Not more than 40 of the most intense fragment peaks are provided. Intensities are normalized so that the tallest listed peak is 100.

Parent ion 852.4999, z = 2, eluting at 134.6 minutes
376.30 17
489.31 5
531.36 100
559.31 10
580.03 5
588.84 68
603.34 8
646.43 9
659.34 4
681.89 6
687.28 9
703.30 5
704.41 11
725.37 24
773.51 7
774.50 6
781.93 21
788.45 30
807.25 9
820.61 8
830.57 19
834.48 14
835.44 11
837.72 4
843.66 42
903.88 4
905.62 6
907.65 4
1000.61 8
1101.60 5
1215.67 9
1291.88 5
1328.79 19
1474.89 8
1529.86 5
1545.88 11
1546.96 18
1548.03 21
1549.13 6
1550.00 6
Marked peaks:
376.30	y1
489.31	y2
531.36	y5++
580.03	y6-H2O++
588.84	y6++
603.34	y3
646.43	y7++
681.89	y8++
704.41	y4
725.37	y9++
781.93	y10++
843.66	precursor-H2O++
1000.61	b7
1101.60	b8
1215.67	b9
1291.88	y7
1328.79	b10
1545.88	y10-NH3
Proposed sequence: (+42.01)-VLSADDK(+229.16)TNIK(+229.16) (very high)
PTMs: acetylation on the N-terminus, a TMT 6/10/11-plex tag on K7 and a TMT 6/10/11-plex tag on K11 | Theoretical neutral mass: 1702.9871 Da | Precursor mass error: -1.1 ppm | Explained intensity: 63% | Cleavages seen: 10 of 10 | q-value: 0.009 | Residues whose order the peaks leave open: none

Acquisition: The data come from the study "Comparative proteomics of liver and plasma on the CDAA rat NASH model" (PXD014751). This sample is of Rattus norvegicus origin. The sample: strain: Han Wistar (RjHan:WI); time: 12 weeks on diet; diet: CDAA and CSAA animals mixed in one TMT plex. Peptides were generated by digestion with trypsin. Instrument: Orbitrap Fusion Lumos, CID. Fragment masses are of low resolution, good to about 0.5 m/z.